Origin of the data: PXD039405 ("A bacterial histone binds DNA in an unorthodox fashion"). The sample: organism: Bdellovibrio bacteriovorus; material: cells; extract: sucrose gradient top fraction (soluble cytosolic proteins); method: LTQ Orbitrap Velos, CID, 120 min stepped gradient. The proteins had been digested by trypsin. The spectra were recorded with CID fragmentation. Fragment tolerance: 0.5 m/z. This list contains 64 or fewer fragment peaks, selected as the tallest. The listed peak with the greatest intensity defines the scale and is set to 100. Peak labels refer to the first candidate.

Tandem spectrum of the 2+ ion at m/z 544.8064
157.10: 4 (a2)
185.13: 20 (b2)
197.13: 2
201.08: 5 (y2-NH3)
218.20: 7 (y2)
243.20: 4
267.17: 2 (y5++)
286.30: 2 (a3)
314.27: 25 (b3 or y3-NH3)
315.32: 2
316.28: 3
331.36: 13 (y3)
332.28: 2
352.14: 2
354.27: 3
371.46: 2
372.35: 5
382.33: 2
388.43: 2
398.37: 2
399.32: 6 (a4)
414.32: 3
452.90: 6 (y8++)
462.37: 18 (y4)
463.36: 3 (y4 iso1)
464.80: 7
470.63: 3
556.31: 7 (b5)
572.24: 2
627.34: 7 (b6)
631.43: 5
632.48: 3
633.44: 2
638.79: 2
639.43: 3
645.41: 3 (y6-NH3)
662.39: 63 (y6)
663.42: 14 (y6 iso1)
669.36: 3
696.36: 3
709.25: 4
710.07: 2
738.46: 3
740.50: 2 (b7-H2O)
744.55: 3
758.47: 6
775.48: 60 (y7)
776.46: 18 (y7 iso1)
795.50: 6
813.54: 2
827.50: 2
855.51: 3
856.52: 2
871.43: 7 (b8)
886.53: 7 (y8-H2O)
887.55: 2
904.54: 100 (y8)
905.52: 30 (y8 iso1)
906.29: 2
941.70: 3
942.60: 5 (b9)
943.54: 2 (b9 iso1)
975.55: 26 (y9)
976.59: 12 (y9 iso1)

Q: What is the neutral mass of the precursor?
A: A neutral mass of 1087.598 Da follows from (m/z − 1.00728) × 2.

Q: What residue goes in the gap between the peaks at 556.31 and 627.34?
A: The separation is 71.03, consistent with alanine (A) at residue mass 71.04.

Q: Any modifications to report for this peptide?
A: No reportable modification.

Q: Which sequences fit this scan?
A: IAELEAMIAK, probability 99%